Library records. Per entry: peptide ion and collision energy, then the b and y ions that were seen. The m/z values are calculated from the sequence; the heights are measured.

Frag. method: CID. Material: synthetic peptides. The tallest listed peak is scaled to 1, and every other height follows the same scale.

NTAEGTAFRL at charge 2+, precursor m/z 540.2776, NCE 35
216.098 [0.41] "b2" / 287.135 [0.15] "b3"
288.203 [0.17] "y2" / 416.178 [0.29] "b4"
432.732 [0.04] "y8++" / 435.271 [0.28] "y3"
473.199 [0.05] "b5" / 474.730 [1.00] "b9++"
483.256 [0.09] "y9++" / 506.309 [0.25] "y4"
574.247 [0.06] "b6" / 607.356 [0.13] "y5"
645.284 [0.06] "b7" / 664.378 [0.69] "y6"
792.352 [0.05] "b8" / 793.420 [0.59] "y7"
864.457 [0.63] "y8" / 948.453 [0.03] "b9"

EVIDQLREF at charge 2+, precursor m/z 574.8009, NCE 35
166.086 [0.08] "y1" / 229.118 [0.23] "b2"
295.129 [0.21] "y2" / 342.202 [0.08] "b3"
404.203 [0.06] "y6++" / 451.230 [1.00] "y3"
457.229 [0.08] "b4" / 460.745 [0.53] "y7++"
492.261 [0.36] "b8++" / 510.280 [0.04] "y8++"
564.314 [0.55] "y4" / 585.288 [0.04] "b5"
692.373 [0.27] "y5" / 698.372 [0.12] "b6"
807.400 [0.73] "y6" / 854.473 [0.36] "b7"
920.484 [0.42] "y7" / 983.516 [0.17] "b8"

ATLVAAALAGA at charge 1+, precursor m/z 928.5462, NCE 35
456.282 [0.01] "b5" / 527.319 [0.02] "b6"
544.309 [0.01] "y7" / 598.356 [0.11] "b7"
643.377 [0.02] "y8" / 711.440 [0.39] "b8"
756.461 [0.02] "y9" / 782.477 [1.00] "b9"
839.499 [0.64] "b10" / 857.509 [0.03] "y10"

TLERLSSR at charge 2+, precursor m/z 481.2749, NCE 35
175.119 [0.27] "y1" / 215.139 [0.16] "b2"
231.637 [0.02] "y4++" / 250.645 [0.04] "b4++"
262.151 [0.09] "y2" / 309.688 [1.00] "y5++"
344.182 [0.04] "b3" / 349.183 [0.26] "y3"
350.703 [0.06] "b6++" / 374.209 [0.11] "y6++"
394.219 [0.02] "b7++" / 430.751 [0.09] "y7++"
462.267 [0.48] "y4" / 500.283 [0.19] "b4"
613.367 [0.07] "b5" / 618.368 [0.04] "y5"
700.399 [0.11] "b6" / 747.411 [0.03] "y6"
787.431 [0.23] "b7"

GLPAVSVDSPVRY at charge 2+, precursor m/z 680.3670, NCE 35
268.166 [0.02] "b3" / 338.182 [0.03] "y2"
339.203 [0.03] "b4" / 438.271 [0.11] "b5"
525.303 [0.04] "b6" / 534.303 [0.10] "y4"
589.830 [0.38] "b12++" / 595.314 [1.00] "y11++"
621.336 [0.13] "y5" / 624.372 [0.07] "b7"
651.856 [0.07] "y12++" / 736.362 [0.15] "y6"
739.398 [0.05] "b8" / 826.430 [0.06] "b9"
835.431 [0.07] "y7" / 922.463 [0.21] "y8"
923.483 [0.08] "b10" / 1021.531 [0.05] "y9"
1022.552 [0.04] "b11" / 1092.568 [0.01] "y10"
1178.653 [0.01] "b12" / 1189.621 [0.02] "y11"

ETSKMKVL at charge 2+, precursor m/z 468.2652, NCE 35
231.098 [0.50] "b2" / 353.184 [0.17] "b6++"
359.265 [0.33] "y3" / 402.718 [1.00] "b7++"
403.744 [0.50] "y7++" / 490.306 [0.17] "y4"
705.360 [0.83] "b6" / 804.428 [0.33] "b7"

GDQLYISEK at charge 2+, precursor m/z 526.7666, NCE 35
173.056 [0.04] "b2" / 276.155 [0.07] "y2"
301.114 [0.23] "b3" / 363.187 [0.73] "y3"
376.713 [0.01] "y6++" / 414.198 [0.41] "b4"
440.742 [0.63] "y7++" / 476.271 [0.47] "y4"
498.256 [0.23] "y8++" / 577.262 [0.23] "b5"
639.335 [1.00] "y5" / 690.346 [0.52] "b6"
752.419 [0.44] "y6" / 777.378 [0.07] "b7"
880.477 [0.07] "y7" / 906.420 [0.10] "b8"

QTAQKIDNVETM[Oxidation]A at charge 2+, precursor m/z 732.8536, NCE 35
230.114 [0.02] "b2" / 237.090 [0.15] "y2"
301.151 [0.05] "b3" / 338.138 [0.50] "y3"
429.209 [0.08] "b4" / 450.233 [0.10] "b8++"
467.181 [0.40] "y4" / 557.304 [0.10] "b5"
564.288 [0.05] "b10++" / 566.249 [0.25] "y5"
582.782 [0.05] "y10++" / 614.812 [0.18] "b11++"
618.300 [0.10] "y11++" / 668.824 [0.25] "y12++"
670.388 [0.73] "b6" / 680.292 [0.45] "y6"
688.330 [0.75] "b12++" / 785.415 [0.27] "b7"
795.319 [0.22] "y7" / 899.458 [0.22] "b8"
908.403 [0.18] "y8" / 998.527 [1.00] "b9"
1036.498 [0.20] "y9" / 1127.569 [0.60] "b10"
1164.557 [0.10] "y10" / 1228.617 [0.27] "b11"
1235.594 [0.15] "y11"